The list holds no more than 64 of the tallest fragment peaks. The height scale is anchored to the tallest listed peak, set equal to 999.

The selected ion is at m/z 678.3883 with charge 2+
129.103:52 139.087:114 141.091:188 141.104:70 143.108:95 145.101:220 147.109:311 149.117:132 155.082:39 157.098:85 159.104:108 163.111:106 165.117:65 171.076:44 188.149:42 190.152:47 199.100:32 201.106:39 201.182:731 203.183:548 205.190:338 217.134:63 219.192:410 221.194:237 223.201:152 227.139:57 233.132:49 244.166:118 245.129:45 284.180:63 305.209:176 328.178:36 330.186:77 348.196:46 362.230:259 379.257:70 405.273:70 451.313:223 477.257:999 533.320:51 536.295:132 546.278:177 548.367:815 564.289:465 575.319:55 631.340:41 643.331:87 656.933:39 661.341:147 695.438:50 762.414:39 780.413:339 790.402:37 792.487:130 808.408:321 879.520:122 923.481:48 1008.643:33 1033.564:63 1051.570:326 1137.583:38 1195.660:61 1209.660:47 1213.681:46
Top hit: (itraq8)-GDSPFPK(itraq8) 99%
PTMs: an iTRAQ 8-plex tag on the N-terminus and an iTRAQ 8-plex tag on K7
Chemical formula: C48[13C]14H98N14[15N]2O17
Monoisotopic mass: 1354.7706 Da
Error: -6.3 ppm
Matched intensity: 44%
Backbone bonds with an ion: 6 of 6
Peak identities: tag ion at 305.209, b(1) at 362.230, y(1) at 451.313, b(2) at 477.257, a(3) at 536.295, b(3)-H2O at 546.278, y(2) at 548.367, b(3) at 564.289, b(4)-H2O at 643.331, b(4) at 661.341, y(3) at 695.438, a(5) at 780.413, b(5)-H2O at 790.402, y(4) at 792.487, b(5) at 808.408, y(5) at 879.520

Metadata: Species sampled: Capra hircus. Sample details: strain: Anhui white goat; material: ovary; itraq mix: prepubertal and pubertal ovaries. Proteins were digested with trypsin. Instrument | Q Exactive HF.